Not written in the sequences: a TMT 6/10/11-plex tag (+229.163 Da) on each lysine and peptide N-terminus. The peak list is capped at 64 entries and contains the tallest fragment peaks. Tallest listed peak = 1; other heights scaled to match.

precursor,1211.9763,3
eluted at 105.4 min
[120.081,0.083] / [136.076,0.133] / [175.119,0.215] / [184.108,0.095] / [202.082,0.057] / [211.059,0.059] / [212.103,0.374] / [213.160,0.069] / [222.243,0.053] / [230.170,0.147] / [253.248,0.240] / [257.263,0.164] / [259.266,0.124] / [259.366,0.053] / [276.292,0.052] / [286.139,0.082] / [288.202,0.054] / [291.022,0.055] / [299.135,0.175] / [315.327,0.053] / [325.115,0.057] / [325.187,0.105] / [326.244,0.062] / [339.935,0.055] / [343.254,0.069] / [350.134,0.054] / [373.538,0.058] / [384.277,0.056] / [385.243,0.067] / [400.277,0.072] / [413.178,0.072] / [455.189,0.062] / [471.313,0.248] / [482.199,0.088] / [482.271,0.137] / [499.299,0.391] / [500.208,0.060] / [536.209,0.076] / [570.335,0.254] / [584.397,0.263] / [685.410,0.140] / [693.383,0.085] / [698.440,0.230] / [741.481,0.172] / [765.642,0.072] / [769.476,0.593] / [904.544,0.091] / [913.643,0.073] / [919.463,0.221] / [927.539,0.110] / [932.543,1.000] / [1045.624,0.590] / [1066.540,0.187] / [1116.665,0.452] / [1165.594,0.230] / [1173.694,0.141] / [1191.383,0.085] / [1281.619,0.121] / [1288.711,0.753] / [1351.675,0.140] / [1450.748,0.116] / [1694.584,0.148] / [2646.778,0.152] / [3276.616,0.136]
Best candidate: IGALNAYIAGDPNSNSAVLLVADVFGYEAPNLR
Confidence in the match: 99%
Other possibilities: none
Modifications: only the fixed ones
Elemental formula: C161[13C]4H258N41[15N]O50
Calculated monoisotopic mass: 3632.9042 Da
Intensity explained: 76%
Protein: Dienelactone hydrolase domain-containing protein (KIW84_041101, A0A9D4XAN3)
Neutral mass: 3632.907 Da
Fragment assignments: 932.543 b7 | 1288.711 b11 | 769.476 b6 | 1045.624 b8 | 1116.665 b9 | 499.299 y4 | 212.103 internal PN | 584.397 b4 | 570.335 y5 | 471.313 b3 | 698.440 b5 | 1165.594 y10 | 919.463 y8 | 175.119 y1 | 1066.540 y9 | 299.135 internal PNS | 741.481 a6 | 230.170 tag ion | 1173.694 b10 | 1351.675 y12 | 482.271 y4-NH3 | 136.076 imm(Y) | 325.187 internal PNL | 184.108 internal PN-CO | 904.544 a7 | 120.081 imm(F) | 286.139 internal VAD | 413.178 internal PNSN | 400.277 b2 | 343.254 b1 | 213.160 internal VL | 326.244 internal VLL | 500.208 internal PNSNS | 202.082 internal NS | 350.134 internal GYE | 288.202 y2

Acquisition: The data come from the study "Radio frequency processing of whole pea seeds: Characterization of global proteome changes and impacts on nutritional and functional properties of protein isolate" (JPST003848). The sample under study is from Lathyrus oleraceus subsp. oleraceus. Experimental condition: material: seed protein isolate. Proteolysis: trypsin. The experiment used Q Exactive as its mass spectrometer.